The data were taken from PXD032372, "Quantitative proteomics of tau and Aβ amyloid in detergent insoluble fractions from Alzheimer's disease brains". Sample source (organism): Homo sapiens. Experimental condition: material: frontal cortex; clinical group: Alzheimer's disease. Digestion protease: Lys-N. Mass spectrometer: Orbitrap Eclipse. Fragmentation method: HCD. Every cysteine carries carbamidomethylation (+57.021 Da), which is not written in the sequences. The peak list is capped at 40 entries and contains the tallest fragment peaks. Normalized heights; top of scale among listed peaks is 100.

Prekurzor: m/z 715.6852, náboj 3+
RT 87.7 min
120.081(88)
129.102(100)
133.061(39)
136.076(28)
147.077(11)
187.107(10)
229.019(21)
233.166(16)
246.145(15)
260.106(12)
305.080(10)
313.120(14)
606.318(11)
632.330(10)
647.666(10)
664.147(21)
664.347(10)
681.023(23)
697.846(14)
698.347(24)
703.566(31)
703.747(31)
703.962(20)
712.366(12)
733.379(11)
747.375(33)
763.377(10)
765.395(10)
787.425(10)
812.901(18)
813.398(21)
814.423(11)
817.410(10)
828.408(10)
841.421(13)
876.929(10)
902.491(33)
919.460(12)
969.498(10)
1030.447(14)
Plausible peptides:
  KQGVNNAEKFDYVMQFLN, probability 99%
Modifications: none
Precursor mass error: -1.1 ppm
Bonds covered: 9 of 17
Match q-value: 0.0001
Taxon: Homo sapiens
Peak annotations:
120.081(88) [b2-H2O²⁺]
129.102(100) [?]
133.061(39) [y1]
136.076(28) [imm Y]
147.077(11) [?]
187.107(10) [?]
229.019(21) [?]
233.166(16) [?]
246.145(15) [y2]
260.106(12) [?]
305.080(10) [?]
313.120(14) [?]
606.318(11) [?]
632.330(10) [?]
647.666(10) [?]
664.147(21) [?]
664.347(10) [?]
681.023(23) [?]
697.846(14) [b12²⁺]
698.347(24) [?]
703.566(31) [?]
703.747(31) [?]
703.962(20) [?]
712.366(12) [b7]
733.379(11) [?]
747.375(33) [b13²⁺]
763.377(10) [?]
765.395(10) [?]
787.425(10) [?]
812.901(18) [b14²⁺]
813.398(21) [b14²⁺ 13C]
814.423(11) [?]
817.410(10) [?]
828.408(10) [?]
841.421(13) [b8]
876.929(10) [b15²⁺]
902.491(33) [?]
919.460(12) [?]
969.498(10) [b9]
1030.447(14) [?]